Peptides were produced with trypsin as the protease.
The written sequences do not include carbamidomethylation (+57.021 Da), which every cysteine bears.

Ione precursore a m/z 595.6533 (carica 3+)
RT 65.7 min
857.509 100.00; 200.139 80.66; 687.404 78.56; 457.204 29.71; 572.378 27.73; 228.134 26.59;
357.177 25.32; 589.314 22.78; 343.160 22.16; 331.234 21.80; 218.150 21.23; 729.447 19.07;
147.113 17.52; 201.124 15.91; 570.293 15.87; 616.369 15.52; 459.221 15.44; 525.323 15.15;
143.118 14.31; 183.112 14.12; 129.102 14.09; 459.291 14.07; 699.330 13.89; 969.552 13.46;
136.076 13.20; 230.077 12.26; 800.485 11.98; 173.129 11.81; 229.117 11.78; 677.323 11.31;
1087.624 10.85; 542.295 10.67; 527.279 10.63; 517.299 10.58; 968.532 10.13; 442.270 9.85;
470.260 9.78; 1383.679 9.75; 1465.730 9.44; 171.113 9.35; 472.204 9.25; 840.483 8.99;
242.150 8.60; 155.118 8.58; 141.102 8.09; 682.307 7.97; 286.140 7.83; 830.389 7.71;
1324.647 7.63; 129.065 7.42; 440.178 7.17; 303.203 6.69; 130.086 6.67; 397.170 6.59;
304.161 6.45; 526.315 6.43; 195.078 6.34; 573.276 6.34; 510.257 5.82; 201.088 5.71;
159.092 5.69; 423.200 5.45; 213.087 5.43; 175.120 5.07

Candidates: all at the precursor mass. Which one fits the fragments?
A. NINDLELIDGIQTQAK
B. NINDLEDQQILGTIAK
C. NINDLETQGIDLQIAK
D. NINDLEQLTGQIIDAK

NINDLETQGIDLQIAK, option C. How many b and y ions does each candidate match? 6 for A, 7 for B, 12 for C and 7 for D.

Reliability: 99%
Peaks accounted for: 147.113 is y_1+, 218.150 is y_2+, 331.234 is y_3+, 459.291 is y_4+, 572.378 is y_5+, 687.404 is y_6+, 800.485 is y_7+, 857.509 is y_8+, 228.134 is b_2+, 457.204 is b_4+, 570.293 is b_5+, 699.330 is b_6+, 129.102 is y_1-H2O+, 130.086 is y_1-NH3+, 201.124 is y_2-NH3+, 442.270 is y_4-NH3+, 840.483 is y_8-NH3+, 968.532 is y_9-NH3+, 440.178 is b_4-NH3+, 682.307 is b_6-NH3+, 200.139 is a_2+, 542.295 is a_5+, 143.118 is internal-GI-CO, 171.113 is internal-GI, 229.117 is internal-DL, 230.077 is internal-ND, 242.150 is internal-LQ, 286.140 is internal-GID, 343.160 is internal-IND, 357.177 is internal-DLQ, 470.260 is internal-IDLQ, 472.204 is internal-NDLE